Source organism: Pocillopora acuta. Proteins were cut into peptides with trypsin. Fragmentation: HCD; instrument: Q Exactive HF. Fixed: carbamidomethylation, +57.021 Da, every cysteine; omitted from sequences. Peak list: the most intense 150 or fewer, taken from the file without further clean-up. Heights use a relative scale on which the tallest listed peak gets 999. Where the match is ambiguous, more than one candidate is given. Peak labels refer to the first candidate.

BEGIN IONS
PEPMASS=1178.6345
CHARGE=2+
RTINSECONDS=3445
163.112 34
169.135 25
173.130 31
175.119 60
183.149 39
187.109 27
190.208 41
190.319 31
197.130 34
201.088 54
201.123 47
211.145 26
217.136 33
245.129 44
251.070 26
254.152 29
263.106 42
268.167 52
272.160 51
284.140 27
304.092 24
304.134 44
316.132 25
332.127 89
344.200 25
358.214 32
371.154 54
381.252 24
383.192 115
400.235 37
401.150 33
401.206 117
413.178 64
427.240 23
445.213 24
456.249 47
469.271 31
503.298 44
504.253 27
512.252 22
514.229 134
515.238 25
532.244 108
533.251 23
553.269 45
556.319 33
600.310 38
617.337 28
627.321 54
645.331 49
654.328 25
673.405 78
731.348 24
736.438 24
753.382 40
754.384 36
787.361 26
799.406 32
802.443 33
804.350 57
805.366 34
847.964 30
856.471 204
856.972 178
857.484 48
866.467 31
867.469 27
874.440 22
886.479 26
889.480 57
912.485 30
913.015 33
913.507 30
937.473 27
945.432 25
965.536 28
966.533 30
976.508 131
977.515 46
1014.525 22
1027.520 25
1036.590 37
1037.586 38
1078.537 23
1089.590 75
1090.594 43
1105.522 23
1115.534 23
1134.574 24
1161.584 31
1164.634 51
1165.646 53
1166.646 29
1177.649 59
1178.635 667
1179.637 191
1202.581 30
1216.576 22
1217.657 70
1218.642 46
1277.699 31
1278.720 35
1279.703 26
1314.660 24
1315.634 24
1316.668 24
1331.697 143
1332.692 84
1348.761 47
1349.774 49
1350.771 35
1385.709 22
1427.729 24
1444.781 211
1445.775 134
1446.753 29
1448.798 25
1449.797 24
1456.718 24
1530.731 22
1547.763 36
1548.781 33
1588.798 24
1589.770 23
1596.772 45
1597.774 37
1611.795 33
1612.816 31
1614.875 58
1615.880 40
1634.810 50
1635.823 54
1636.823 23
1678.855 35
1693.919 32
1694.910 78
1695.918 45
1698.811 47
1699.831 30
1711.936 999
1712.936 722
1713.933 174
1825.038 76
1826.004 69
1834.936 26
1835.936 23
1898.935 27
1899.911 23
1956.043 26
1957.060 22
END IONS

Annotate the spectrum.
1711.94 = y16, 1712.94 = y16 13C, 1178.64 = precursor++, 1444.78 = y13, 856.47 = y16++, 856.97 = y16++ 13C, 1713.93 = y16 13C2, 1331.70 = y12, 514.23 = b5-H2O, 1445.78 = y13 13C, 976.51 = y9, 401.21 = b4, 383.19 = b4-H2O, 532.24 = b5, 332.13 = int AEM, 1332.69 = y12 13C, 1694.91 = y16-NH3, 673.41 = y6, 1825.04 = y17, 1089.59 = y10, 1217.66 = y11, 175.12 = y1, 1614.88 = y15, 889.48 = y8, 201.09 = int AE, 627.32 = b6-H2O, 268.17 = int LPG, 272.16 = b3, 645.33 = b6, 201.12 = b2, 977.52 = y9 13C, 1695.92 = y16-NH3 13C, 503.30 = y4, 1090.59 = y10 13C, 1615.88 = y15 13C, 183.15 = int LP-CO, 913.02 = y17++, 802.44 = y7, 1693.92 = y16-H2O, 799.41 = b8, 173.13 = a2, 912.49 = b9, 847.96 = y16-NH3++, 254.15 = b3-H2O, 617.34 = a6, 504.25 = a5, 1956.04 = y18, 211.15 = int LP, 445.21 = int IAEM, 381.25 = int LPGI, 1314.66 = y12-NH3, 533.25 = b5 13C, 1957.06 = y18 13C

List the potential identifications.
SIAEMLPGILNQLSSEGLTNLR
Confidence in the match: near certain

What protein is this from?
Transcription factor BTF3 (pdam_00015091, A0A3M6UMN4, Pocillopora damicornis), residues 105 to 126 (not unique: other genes encoding it, 2).